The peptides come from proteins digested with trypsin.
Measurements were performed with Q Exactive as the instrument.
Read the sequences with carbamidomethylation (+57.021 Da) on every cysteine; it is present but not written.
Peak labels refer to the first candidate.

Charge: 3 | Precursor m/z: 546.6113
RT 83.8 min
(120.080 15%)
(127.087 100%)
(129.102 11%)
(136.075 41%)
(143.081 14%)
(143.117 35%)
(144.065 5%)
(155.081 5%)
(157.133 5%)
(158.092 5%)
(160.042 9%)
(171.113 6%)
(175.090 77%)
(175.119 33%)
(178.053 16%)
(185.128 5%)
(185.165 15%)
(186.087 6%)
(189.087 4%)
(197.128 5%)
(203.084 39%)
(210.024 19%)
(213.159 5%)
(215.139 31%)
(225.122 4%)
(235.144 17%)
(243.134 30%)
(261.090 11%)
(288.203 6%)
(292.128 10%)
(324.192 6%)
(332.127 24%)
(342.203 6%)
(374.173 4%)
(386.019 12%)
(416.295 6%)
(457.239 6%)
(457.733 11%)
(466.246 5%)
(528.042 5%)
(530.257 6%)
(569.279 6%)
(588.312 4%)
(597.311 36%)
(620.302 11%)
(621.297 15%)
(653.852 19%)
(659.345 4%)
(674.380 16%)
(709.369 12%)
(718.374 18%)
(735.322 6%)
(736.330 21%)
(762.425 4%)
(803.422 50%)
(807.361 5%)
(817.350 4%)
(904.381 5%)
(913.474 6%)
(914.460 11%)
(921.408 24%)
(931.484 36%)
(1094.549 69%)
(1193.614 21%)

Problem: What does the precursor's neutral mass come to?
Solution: Neutral mass = 3 × (m/z − 1.00728) = 1636.812 Da.

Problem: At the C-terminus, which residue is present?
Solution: Arginine [R].

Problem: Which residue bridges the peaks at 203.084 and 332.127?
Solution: The step is 129.043; glutamate (E) has residue mass 129.043 and matches it.

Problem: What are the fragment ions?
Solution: 175.12: y1, 416.30: y3, 674.38: y5, 803.42: y6, 931.48: y7, 466.25: y7(2+), 1094.55: y8, 1193.61: y9, 597.31: y9(2+), 653.85: y10(2+), 718.37: y11(2+), 203.08: b2, 332.13: b3, 158.09: y1-NH3, 913.47: y7-H2O, 914.46: y7-NH3, 457.24: y7-H2O(2+), 457.73: y7-NH3(2+), 588.31: y9-H2O(2+), 709.37: y11-H2O(2+), 175.09: a2, 185.17: internal-IV-CO, 213.16: internal-IV, 215.14: internal-EI-CO, 225.12: internal-EI-H2O, 243.13: internal-EI, 261.09: internal-ME, 292.13: internal-YQ, 324.19: internal-EIV-H2O, 342.20: internal-EIV, 374.17: internal-MEI, 136.08: imm(Y)

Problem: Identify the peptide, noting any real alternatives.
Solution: AMEIVYQEEELKR (prob. 0.99)